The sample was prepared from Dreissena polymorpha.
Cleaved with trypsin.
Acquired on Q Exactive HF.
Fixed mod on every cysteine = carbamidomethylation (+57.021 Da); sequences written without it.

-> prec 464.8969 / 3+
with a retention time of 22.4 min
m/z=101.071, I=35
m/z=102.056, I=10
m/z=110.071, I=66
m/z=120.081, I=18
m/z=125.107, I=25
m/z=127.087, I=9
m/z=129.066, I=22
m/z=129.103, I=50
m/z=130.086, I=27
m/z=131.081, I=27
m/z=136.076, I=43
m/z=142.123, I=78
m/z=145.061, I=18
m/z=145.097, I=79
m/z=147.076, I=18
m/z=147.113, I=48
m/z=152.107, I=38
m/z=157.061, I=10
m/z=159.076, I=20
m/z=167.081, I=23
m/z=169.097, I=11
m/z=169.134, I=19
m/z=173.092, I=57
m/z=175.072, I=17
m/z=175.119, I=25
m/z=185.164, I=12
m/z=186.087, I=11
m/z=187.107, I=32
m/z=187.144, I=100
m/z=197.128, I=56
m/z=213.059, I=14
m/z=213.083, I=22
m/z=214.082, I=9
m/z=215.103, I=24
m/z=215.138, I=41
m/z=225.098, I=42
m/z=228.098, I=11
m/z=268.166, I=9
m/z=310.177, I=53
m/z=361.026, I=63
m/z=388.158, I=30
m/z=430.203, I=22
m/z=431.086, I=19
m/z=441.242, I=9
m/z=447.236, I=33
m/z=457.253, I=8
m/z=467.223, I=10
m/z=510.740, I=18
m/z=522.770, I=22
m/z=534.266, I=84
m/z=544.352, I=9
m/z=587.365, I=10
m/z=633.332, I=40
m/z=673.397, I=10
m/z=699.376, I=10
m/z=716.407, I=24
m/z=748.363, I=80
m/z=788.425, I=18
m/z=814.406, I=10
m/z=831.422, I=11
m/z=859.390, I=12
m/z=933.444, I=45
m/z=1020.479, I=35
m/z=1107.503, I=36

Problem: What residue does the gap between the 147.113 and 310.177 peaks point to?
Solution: A residue mass of 163.063, that of tyrosine (Y), matches the observed gap of 163.064.

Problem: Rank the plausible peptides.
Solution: LTASSGQDVSHYK (0.99)

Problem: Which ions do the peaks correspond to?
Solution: 147.113 -> y1; 310.177 -> y2; 447.236 -> y3; 534.266 -> y4; 633.332 -> y5; 748.363 -> y6; 933.444 -> y8; 467.223 -> y8^2; 1020.479 -> y9; 510.740 -> y9^2; 1107.503 -> y10; 215.138 -> b2; 129.103 -> y1-18; 130.086 -> y1-17; 147.076 -> y2-17^2; 430.203 -> y3-17; 859.390 -> y7-17; 197.128 -> b2-18; 268.166 -> b3-18; 187.144 -> a2; 131.081 -> AS-28 internal; 145.061 -> SG internal; 145.097 -> TA-28 internal; 157.061 -> SS-18 internal; 159.076 -> AS internal; 169.097 -> VS-18 internal; 173.092 -> TA internal; 175.072 -> SS internal; 186.087 -> GQ internal; 187.107 -> VS internal; 215.103 -> DV internal; 225.098 -> SH internal; 388.158 -> SHY internal; 101.071 -> Q immonium; 110.071 -> H immonium; 136.076 -> Y immonium

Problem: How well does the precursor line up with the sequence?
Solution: Referenced to the computed m/z of 464.8966, the error is +0.5 ppm.

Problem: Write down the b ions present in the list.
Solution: b2.